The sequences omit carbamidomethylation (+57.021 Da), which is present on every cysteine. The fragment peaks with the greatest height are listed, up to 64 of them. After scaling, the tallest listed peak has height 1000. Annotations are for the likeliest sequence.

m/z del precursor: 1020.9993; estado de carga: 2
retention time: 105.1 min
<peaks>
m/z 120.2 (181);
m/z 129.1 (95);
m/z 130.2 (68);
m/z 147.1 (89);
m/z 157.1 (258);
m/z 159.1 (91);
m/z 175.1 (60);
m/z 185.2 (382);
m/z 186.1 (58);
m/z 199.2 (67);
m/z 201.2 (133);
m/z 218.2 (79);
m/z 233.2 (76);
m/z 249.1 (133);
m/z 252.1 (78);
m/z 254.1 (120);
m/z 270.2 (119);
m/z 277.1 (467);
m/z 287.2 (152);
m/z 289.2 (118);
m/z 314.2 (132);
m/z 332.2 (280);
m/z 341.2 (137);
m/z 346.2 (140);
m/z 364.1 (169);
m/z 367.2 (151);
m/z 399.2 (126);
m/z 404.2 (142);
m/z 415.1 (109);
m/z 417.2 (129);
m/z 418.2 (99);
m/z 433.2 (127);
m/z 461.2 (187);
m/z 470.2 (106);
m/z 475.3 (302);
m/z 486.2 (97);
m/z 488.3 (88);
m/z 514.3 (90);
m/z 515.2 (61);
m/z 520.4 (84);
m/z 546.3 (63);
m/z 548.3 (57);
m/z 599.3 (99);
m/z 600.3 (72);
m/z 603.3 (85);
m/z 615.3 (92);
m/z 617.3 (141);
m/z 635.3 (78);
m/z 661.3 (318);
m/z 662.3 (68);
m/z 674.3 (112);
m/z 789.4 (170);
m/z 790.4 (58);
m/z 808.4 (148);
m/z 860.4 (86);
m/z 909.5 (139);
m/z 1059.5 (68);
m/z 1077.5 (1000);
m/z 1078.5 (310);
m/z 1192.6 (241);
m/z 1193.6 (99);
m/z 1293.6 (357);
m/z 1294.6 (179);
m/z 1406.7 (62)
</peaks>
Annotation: y_10 1077.5, b_2 185.2, y_12 1293.6, y_6 661.3, y_10 iso1 1078.5, y_5 475.3, b_3 332.2, a_2 157.1, y_11 1192.6, b_4 461.2, imm(F) 120.2, y_12 iso1 1294.6, y_7 808.4, y_4 404.2, b_6-18 617.3, y_8 909.5, y_2-17 201.2, b_3-18 314.2, a_4 433.2, y_3 289.2, y_11 iso1 1193.6, y_1-18 129.1, imm(W) 159.1, y_1 147.1, a_5 520.4, y_2 218.2, b_6 635.3, y_6 iso1 662.3, y_10-18 1059.5, y_13 1406.7, b_5 548.3
Proposed sequence: ALFESSITDPATFWADAAK
Reliability: 0.99
Elemental formula: C94H137N21O30 | Mass error: +0.0 ppm | Share of listed intensity explained: 61% | Bond coverage: 16 of 18 | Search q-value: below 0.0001 | Organism: Mycolicibacterium smegmatis

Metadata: Sampled organism(s): Mycolicibacterium smegmatis. Sample details: material: whole cells; medium: Middlebrook 7H9; time: mid-exponential phase (OD600 0.8); genotype: nagA deletion mutant. Protease for the digest: trypsin. Instrument = Orbitrap Fusion. Low-resolution MS/MS; allow 0.5 m/z on fragment masses.